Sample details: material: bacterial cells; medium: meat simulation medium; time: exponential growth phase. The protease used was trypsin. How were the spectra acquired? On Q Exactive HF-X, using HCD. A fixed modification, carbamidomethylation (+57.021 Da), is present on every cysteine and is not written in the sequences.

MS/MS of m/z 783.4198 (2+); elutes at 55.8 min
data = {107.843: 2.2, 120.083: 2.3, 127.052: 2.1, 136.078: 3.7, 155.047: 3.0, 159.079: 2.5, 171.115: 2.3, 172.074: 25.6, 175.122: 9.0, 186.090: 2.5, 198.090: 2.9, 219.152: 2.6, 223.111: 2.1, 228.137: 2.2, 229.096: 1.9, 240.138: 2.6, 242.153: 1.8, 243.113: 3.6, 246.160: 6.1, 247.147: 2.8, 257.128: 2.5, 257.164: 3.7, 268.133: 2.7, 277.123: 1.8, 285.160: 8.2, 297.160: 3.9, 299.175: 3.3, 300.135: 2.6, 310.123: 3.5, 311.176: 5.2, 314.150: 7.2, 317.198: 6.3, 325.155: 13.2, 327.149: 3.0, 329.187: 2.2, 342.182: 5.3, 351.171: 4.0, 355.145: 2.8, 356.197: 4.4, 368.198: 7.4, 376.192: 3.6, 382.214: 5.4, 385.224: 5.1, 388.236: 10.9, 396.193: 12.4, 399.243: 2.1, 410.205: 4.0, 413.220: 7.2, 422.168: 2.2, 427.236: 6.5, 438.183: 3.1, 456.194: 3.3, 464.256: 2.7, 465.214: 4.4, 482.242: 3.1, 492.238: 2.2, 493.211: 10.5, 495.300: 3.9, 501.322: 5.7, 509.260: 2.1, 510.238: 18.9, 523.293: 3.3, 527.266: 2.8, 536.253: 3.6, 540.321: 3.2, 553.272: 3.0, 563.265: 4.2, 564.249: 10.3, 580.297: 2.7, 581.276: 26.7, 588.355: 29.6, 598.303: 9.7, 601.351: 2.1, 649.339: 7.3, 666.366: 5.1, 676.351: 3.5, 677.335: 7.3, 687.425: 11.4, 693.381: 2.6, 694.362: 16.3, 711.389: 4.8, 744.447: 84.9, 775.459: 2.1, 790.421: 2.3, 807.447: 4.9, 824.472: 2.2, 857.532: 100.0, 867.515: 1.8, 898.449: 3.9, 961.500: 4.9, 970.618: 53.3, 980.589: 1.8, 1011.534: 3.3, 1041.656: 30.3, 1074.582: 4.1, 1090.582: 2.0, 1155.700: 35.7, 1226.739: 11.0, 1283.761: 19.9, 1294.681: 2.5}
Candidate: unidentified
Precursor neutral mass: 1564.825 Da